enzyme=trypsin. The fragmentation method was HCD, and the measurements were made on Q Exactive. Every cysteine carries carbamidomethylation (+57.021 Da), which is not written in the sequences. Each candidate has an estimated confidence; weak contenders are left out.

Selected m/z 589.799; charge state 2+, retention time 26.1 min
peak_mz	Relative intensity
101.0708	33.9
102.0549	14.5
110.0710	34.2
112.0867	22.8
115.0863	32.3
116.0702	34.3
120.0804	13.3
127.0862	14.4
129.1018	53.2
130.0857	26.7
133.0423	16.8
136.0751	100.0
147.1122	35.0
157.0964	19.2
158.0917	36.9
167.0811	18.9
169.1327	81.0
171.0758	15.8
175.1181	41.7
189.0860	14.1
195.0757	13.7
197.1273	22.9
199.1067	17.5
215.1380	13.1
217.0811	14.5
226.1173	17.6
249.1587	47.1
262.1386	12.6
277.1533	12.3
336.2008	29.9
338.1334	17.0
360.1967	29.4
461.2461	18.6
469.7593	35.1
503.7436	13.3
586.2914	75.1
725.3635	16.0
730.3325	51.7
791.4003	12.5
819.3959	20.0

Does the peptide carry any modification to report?
Modified: yes (cyclisation to pyroglutamate on the N-terminus).

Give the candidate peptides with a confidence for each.
1) [Gln->pyro-Glu]-QEPVRPEQGR, probability 98%

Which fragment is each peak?
imm. Q (101.0708), imm. E (102.0549), imm. R-17 (112.0867), y1-17 (158.0917), y1 (175.1181), b3 (338.1334), y3 (360.1967), y8-17^2+ (461.2461), y8^2+ (469.7593), y5 (586.2914), y6-17 (725.3635), a7 (791.4003), b7 (819.3959)